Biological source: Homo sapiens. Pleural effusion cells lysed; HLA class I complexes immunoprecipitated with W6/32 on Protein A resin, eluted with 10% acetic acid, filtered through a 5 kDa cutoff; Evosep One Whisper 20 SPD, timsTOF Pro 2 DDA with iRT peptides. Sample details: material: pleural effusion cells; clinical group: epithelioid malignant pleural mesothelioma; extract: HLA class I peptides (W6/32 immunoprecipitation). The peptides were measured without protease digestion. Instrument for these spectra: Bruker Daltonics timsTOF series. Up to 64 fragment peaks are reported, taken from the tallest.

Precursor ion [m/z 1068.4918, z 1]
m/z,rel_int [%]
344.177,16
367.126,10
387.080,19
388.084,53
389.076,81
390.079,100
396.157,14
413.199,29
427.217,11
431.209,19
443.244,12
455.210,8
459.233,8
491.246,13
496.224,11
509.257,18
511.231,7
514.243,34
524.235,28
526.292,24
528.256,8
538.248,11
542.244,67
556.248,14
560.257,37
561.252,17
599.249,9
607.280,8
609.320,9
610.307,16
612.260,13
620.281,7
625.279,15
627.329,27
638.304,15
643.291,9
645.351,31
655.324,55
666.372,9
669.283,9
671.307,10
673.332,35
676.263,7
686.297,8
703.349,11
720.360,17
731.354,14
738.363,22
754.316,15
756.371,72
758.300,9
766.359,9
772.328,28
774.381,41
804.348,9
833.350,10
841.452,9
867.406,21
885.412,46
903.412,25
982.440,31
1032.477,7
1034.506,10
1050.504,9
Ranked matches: {"ETVTELTEF": "90%"}
Share of listed intensity explained: 39%
Protein match: Peroxisome proliferator-activated receptor alpha (PPARA, Q07869)
Protein's organism: Homo sapiens
Observed mass: 1067.485 Da
Order not shown by the fragments: E1-T4
Fragment assignments: 509.257 -> y4; 638.304 -> y5; 431.209 -> b4; 560.257 -> b5; 673.332 -> b6; 774.381 -> b7; 903.412 -> b8; 491.246 -> y4-H2O; 620.281 -> y5-H2O; 413.199 -> b4-H2O; 542.244 -> b5-H2O; 655.324 -> b6-H2O; 756.371 -> b7-H2O; 885.412 -> b8-H2O; 1050.504 -> precursor-H2O; 344.177 -> internal TEL; 443.244 -> internal VTEL; 561.252 -> b5 iso1